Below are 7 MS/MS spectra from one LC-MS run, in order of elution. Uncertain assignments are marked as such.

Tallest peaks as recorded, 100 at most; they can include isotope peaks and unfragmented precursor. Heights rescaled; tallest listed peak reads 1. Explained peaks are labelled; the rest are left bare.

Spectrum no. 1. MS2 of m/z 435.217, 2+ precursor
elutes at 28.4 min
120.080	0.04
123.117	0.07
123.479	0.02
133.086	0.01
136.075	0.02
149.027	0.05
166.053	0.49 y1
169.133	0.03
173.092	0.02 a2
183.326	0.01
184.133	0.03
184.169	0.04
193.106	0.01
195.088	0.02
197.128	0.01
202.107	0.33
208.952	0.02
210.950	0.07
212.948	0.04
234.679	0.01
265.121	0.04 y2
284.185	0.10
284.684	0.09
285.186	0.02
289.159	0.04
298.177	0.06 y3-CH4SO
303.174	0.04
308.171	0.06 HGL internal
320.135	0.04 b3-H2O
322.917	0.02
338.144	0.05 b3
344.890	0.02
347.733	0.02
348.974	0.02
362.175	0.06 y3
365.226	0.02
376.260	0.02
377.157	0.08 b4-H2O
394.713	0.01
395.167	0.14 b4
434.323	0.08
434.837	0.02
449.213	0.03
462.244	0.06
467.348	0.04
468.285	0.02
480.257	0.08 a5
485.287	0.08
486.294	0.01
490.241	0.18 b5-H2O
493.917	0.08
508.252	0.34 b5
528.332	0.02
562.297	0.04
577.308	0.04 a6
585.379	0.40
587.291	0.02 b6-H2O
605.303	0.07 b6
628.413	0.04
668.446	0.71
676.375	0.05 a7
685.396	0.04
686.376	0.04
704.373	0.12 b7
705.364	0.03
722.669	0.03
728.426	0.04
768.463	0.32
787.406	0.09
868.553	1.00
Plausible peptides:
1) EAHGLPVM(ox), fairly confident, 95%
Molecular formula: C37H60N10O12S
Calculated mass: 868.4113 Da
Observed mass: 868.419 Da

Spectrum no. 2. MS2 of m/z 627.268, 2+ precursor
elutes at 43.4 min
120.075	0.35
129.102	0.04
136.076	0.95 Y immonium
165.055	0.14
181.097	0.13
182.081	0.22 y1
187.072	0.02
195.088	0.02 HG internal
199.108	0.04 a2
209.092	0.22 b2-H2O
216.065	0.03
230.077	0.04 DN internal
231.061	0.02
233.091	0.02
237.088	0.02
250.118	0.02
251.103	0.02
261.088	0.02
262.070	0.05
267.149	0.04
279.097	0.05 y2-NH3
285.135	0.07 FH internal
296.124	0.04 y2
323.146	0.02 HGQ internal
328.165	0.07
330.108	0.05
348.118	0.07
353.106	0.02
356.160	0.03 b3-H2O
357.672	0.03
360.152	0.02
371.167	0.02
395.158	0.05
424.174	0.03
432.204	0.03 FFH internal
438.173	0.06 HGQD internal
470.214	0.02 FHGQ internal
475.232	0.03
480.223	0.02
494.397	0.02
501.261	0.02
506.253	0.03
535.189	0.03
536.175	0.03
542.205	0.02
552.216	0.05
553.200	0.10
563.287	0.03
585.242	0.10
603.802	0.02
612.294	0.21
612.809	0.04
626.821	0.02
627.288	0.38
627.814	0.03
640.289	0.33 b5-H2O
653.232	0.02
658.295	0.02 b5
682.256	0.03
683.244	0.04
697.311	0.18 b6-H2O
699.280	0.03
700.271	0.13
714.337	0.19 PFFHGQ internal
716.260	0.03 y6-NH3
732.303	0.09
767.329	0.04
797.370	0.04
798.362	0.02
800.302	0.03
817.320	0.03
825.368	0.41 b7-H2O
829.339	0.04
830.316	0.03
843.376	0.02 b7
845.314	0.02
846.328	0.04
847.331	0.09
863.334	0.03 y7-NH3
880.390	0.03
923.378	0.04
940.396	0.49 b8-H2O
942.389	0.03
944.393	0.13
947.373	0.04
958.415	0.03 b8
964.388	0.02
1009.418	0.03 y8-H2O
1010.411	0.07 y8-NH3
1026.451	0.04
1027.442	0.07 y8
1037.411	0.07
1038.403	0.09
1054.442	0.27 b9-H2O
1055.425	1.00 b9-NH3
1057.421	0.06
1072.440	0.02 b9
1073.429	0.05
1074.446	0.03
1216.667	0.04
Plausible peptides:
1) EPFFHGQDNY, fairly confident, 90%
Molecular formula: C58H72N14O18
Calculated mass: 1252.5149 Da
Observed mass: 1252.521 Da

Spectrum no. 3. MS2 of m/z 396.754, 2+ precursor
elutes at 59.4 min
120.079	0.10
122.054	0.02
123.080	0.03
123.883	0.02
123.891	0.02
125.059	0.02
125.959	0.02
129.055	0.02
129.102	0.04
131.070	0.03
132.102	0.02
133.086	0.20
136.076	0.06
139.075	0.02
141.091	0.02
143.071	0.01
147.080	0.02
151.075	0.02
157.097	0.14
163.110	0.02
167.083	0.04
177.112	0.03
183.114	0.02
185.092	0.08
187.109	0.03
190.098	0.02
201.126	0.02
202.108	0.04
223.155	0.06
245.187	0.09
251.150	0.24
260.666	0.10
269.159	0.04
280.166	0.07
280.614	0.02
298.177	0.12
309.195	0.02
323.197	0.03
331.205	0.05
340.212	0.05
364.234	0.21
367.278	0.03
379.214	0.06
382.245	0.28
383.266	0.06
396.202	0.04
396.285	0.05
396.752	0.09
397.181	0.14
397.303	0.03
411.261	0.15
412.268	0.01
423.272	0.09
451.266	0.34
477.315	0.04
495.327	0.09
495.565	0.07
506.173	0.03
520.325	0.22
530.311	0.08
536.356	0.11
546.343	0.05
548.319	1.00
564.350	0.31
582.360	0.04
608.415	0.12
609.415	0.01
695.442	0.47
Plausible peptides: no reliable match
Observed mass: 791.493 Da

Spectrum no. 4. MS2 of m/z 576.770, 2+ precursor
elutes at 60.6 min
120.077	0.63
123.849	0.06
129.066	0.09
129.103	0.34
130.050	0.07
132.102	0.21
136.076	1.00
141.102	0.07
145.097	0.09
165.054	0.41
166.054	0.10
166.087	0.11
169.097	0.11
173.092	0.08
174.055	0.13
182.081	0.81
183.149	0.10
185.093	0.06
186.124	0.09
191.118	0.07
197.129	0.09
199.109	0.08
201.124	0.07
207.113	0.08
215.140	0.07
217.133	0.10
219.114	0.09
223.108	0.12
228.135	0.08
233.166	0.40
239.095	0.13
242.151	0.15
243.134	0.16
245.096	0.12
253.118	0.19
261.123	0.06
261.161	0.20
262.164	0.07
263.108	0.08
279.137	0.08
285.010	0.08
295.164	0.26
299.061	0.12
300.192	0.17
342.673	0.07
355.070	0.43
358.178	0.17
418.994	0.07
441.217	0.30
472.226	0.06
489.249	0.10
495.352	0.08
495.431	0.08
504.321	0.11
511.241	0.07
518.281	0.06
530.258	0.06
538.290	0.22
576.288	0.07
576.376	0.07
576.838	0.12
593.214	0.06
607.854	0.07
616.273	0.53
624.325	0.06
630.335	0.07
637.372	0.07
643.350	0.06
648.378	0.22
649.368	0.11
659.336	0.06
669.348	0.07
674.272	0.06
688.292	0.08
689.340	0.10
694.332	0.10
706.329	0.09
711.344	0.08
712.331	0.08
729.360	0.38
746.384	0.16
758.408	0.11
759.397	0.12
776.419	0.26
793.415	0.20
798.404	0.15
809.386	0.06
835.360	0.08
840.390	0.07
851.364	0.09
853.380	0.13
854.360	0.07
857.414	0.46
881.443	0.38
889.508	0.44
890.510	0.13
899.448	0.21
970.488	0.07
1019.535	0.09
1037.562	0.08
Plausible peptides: unassigned
Observed mass: 1151.525 Da

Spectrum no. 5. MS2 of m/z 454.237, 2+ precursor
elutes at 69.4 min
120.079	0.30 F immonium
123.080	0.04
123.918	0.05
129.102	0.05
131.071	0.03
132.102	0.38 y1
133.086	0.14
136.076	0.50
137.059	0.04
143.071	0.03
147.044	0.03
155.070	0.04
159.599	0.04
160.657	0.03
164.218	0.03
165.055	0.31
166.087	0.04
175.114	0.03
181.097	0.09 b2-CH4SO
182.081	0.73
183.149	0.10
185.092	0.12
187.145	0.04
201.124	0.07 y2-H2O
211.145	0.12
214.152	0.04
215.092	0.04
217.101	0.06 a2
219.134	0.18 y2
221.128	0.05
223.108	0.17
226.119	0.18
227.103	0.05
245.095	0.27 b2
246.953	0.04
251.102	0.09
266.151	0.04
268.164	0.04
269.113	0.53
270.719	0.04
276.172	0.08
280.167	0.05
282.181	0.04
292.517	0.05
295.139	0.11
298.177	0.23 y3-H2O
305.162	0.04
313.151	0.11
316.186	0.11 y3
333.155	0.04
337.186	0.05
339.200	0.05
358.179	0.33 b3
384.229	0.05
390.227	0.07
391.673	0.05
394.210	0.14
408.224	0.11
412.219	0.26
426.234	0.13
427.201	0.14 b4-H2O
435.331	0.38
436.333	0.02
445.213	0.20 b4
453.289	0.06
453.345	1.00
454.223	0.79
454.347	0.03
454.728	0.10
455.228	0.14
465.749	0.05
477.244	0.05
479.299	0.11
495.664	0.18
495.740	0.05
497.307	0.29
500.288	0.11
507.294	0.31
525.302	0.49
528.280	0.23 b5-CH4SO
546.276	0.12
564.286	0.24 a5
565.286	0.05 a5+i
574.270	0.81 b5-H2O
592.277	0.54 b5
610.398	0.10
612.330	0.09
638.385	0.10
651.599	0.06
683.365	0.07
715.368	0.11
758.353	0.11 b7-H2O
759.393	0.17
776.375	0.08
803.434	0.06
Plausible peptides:
1) M(ox)PLSFPSL, fairly confident, 95%
Molecular formula: C42H66N8O12S
Calculated mass: 906.4521 Da
Observed mass: 906.459 Da

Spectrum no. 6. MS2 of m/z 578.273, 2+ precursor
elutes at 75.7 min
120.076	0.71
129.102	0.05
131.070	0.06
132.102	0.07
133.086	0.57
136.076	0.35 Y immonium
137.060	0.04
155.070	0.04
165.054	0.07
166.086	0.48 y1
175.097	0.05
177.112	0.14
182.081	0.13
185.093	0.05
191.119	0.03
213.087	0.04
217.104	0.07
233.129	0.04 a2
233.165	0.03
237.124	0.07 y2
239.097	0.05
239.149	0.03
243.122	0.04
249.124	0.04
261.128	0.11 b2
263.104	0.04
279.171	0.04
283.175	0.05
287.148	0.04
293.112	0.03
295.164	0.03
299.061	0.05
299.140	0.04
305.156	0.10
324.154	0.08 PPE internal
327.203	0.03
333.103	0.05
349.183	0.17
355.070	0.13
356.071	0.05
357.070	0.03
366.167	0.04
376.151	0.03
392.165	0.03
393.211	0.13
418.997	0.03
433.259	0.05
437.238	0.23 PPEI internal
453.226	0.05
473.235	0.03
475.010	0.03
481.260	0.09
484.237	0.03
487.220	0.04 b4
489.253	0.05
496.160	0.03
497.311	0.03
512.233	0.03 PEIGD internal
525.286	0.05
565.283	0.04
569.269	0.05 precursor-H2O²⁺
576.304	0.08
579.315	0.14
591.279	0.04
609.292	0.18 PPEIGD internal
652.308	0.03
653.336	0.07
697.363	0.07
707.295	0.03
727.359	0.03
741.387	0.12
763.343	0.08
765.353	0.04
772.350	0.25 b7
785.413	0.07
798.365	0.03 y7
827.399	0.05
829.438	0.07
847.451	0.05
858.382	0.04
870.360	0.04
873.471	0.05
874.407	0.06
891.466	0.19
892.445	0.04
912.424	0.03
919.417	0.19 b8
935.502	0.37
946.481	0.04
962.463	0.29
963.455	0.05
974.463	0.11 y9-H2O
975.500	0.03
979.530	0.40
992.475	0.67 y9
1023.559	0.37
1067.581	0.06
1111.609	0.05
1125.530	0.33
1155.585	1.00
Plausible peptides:
1) YPPEIGDFAF, fairly confident, 95%
Molecular formula: C57H74N10O16
Calculated mass: 1154.5284 Da
Observed mass: 1154.531 Da

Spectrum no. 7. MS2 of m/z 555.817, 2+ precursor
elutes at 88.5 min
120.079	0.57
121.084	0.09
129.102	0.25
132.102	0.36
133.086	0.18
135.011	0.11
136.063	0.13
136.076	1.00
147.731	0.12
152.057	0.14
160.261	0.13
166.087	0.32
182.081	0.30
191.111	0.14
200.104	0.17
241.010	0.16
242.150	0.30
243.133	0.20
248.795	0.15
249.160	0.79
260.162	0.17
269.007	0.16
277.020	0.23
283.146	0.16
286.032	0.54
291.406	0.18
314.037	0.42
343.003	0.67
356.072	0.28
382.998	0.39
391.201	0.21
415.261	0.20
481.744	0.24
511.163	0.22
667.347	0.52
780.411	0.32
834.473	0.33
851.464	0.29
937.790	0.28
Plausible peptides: unidentified
Observed mass: 1109.619 Da

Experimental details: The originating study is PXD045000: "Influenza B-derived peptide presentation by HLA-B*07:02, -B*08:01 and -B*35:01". organism=Homo sapiens. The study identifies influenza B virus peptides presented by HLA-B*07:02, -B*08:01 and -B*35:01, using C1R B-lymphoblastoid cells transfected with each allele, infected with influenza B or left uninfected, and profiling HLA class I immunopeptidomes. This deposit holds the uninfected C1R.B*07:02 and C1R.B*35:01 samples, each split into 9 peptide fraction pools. Experimental condition: strain: C1R.B*35:01; material: B-lymphoblastoid cells; genotype: transfected with HLA-B*35:01; treatment: uninfected; extract: HLA class I peptides immunopurified with W6/32 antibody; fraction: pool 7. No protease was used to prepare these peptides. The experiment used Q Exactive as its mass spectrometer.